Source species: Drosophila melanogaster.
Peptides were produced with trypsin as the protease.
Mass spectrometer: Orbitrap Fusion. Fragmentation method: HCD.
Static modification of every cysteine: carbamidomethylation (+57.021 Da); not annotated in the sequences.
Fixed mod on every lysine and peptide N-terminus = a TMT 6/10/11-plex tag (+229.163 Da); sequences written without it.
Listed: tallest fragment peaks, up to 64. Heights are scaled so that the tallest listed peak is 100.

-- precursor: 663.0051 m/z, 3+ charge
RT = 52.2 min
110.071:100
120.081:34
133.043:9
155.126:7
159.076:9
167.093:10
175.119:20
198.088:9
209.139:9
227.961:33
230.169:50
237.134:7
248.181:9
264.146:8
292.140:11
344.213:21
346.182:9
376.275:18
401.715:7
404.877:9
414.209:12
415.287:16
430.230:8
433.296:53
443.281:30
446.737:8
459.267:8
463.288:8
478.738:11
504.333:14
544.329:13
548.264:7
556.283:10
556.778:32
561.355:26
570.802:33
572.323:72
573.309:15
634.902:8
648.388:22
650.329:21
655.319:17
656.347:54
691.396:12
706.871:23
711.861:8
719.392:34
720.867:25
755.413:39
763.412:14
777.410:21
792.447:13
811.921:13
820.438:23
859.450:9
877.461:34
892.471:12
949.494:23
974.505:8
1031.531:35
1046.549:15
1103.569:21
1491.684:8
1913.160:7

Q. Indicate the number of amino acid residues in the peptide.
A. Residues: 17.

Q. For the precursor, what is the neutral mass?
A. 1985.993 Da, from (m/z − 1.00728) × 3.

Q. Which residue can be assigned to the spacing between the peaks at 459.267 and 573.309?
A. Gap: 114.042 | Match: asparagine (N) | Residue mass: 114.043

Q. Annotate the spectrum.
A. y1 +R (175.119) | y3 +NG (346.182) | y4 +L (459.267) | y5 +N (573.309) | y8++ +HVM(+15.99) (478.738) | b2 +GG (344.213) | b3 +V (443.281) | b4 +E (572.323) | b5 +F (719.392) | b6 +T (820.438) | b7 +G (877.461) | b8 +P (974.505) | b9 +G (1031.531) | y5-NH3 (556.283) | y6-CH4SO (656.347) | y7-CH4SO (755.413) | y8-CH4SO (892.471) | y8-CH4SO++ (446.737) | y9-CH4SO (949.494) | y10-CH4SO (1046.549) | y11-CH4SO (1103.569) | b7-H2O (859.450) | a3 (415.287) | a4 (544.329) | a5 (691.396) | a6 (792.447) | PGH internal (292.140) | imm(H) (110.071) | imm(F) (120.081) | tag ion (230.169)

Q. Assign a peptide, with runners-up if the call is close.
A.
  GGVEFTGPGHVM(+15.99)NLNGR - confident, 99%

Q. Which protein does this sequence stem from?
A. Female sterile (1) M3 (fs(1)M3, Q9W451), residues 1412 to 1428.

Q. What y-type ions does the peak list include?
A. y1, y3, y4, y5 and y8.

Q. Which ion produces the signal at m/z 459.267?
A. The ion y4 accounts for m/z 459.267: the last 4 residues (LNGR), charge 1+.